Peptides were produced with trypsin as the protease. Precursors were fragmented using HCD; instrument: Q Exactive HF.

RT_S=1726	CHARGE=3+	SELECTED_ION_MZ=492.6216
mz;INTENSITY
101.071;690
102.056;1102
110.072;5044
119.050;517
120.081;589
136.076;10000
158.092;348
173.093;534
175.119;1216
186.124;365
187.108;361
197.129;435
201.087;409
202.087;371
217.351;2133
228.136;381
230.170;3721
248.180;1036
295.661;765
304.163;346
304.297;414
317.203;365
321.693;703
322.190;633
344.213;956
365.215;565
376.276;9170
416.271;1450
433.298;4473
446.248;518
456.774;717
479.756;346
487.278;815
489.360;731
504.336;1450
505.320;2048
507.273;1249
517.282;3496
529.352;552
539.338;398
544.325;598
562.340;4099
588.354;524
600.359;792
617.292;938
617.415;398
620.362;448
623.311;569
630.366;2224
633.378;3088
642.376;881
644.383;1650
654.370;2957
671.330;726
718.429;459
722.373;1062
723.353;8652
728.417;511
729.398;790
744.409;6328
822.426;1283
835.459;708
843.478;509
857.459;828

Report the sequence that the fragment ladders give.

The neutral mass is 1474.843 Da for the 3+ precursor at m/z 492.6216.

The y series is read from the C-terminus and starts from water plus a proton (19.018):
y1 376.276: +357.258 = K(+229.16)
y2 433.298: +57.022 = G
y3 562.340: +129.042 = E
y4 633.378: +71.038 = A
Intact peptide (MH+) less the final y ion: 842.47 = a gap, left open

Stepping through the b ions from the N-terminus, beginning from a proton (1.007):
b2 446.248: +445.241 = perhaps D + T, or E + S, after taking off the terminal +229.16 (order unknown)
b3 517.282: +71.034 = A
b4 630.366: +113.084 = L/I
b5 744.409: +114.043 = N
b6 843.478: +99.069 = V

Result: <445.241>ALNVAEGK(+229.16), incomplete where a mass is shown. Each L may be isoleucine.

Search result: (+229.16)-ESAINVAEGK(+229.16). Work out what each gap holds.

The gap of 445.241 is (+229.16)-ES, calculated 445.238.
Calculated mass 1474.840 Da; observed 1474.843 Da.

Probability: 0.98
Assignments:
376.276 y1+
433.298 y2+
562.340 y3+
633.378 y4+
446.248 b2+
517.282 b3+
630.366 b4+
744.409 b5+
843.478 b6+
416.271 y2-NH3+
544.325 y3-H2O+
102.056 imm. E
230.170 tag ion